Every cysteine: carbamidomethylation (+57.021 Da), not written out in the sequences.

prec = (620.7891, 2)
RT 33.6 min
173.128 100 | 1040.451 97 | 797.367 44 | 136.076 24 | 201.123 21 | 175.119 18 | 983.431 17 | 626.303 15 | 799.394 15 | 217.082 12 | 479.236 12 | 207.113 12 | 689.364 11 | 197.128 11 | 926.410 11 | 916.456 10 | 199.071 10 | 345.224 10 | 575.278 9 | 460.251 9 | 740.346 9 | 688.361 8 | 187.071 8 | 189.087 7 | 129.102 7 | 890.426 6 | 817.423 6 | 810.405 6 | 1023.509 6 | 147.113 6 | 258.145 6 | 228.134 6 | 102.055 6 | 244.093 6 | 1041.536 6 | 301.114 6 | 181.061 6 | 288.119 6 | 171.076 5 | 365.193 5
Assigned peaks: 102.055 is imm E, 173.128 is a2, 175.119 is y1, 187.071 is int(GE), 201.123 is b2, 228.134 is int(LGG), 244.093 is int(GGE), 258.145 is b3, 301.114 is int(EGN), 365.193 is y2, 479.236 is y3, 626.303 is y4, 740.346 is y5, 797.367 is y6, 926.410 is y7, 983.431 is y8, 1040.451 is y9
Best match: SLGGEGNFNW[+3.9949]R [90%]
Mods: oxidation to kynurenine on W10
Chemical formula: C53H77N17O18
Calculated monoisotopic mass: 1239.5632 Da
Mass error: +0.3 ppm
Share of listed intensity explained: 65%
Bonds covered: 9 of 10
Protein's organism: Homo sapiens
Precursor neutral mass: 1239.564 Da

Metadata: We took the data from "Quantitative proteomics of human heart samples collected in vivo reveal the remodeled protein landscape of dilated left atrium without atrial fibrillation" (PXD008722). Origin (species): Homo sapiens. Experimental condition: material: right atrium biopsy; clinical group: mitral valve regurgitation; fraction: 1. Protease used: trypsin. Acquisition details: instrument Q Exactive, fragmentation HCD.